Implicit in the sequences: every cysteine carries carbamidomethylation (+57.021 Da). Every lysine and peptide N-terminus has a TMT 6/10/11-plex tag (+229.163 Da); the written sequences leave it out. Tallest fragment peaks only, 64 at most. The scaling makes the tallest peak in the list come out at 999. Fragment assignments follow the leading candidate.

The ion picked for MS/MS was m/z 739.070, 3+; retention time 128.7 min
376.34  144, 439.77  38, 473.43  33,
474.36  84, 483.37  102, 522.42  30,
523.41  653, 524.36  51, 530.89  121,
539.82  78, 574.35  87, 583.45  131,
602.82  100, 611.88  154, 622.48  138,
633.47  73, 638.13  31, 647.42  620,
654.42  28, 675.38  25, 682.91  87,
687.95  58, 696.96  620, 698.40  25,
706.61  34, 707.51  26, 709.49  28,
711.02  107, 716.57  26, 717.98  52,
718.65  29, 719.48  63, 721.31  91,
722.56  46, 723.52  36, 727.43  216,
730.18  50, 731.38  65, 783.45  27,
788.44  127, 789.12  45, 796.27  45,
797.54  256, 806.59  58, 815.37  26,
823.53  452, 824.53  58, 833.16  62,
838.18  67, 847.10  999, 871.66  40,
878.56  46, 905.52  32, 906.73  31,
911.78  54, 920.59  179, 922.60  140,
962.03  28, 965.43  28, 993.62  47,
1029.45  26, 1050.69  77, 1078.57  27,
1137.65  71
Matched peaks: 376.34 (y1); 439.77 (b5(2+)); 474.36 (b2-17 or b6-18(2+)); 483.37 (b6(2+)); 523.41 (y2); 524.36 (y2 M+1); 539.82 (b7(2+)); 574.35 (b8-18(2+)); 583.45 (b8(2+)); 602.82 (b9-18(2+)); 611.88 (b9(2+)); 622.48 (y3); 647.42 (b10(2+)); 654.42 (b3); 696.96 (b11(2+)); 719.48 (y4-17); 788.44 (b13-18(2+)); 797.54 (b13(2+)); 823.53 (y5); 824.53 (y5 M+1); 847.10 (b14(2+)); 878.56 (b5); 920.59 (b15(2+)); 922.60 (y6); 965.43 (b6); 993.62 (y7); 1050.69 (y8); 1078.57 (b7); 1137.65 (y9)
First choice: NFYSHSLSGAVSNVFK (99%)
Chemical formula: C96[13C]8H157N23[15N]2O28
Explained intensity: 75%
Bonds covered: 11 of 15
Protein: Midasin (MDN1, Q9NU22)
Location: 2566-2581
Observed mass: 2214.188 Da

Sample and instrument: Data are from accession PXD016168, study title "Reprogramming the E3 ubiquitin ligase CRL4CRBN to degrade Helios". Species sampled: Homo sapiens. Sample conditions: run type: fraction series; strain: Jurkat; material: cells; health: T-cell acute lymphoblastic leukemia cell line; time: 4 hours; tmt channels: vehicle (DMSO) x3, ALV1 1 µM, ALV2 1 µM; fraction: 9. Proteins were cut into peptides with trypsin. The mass spectrometer used was Orbitrap Fusion Lumos, with CID as the fragmentation method. Fragment tolerance: 0.5 m/z.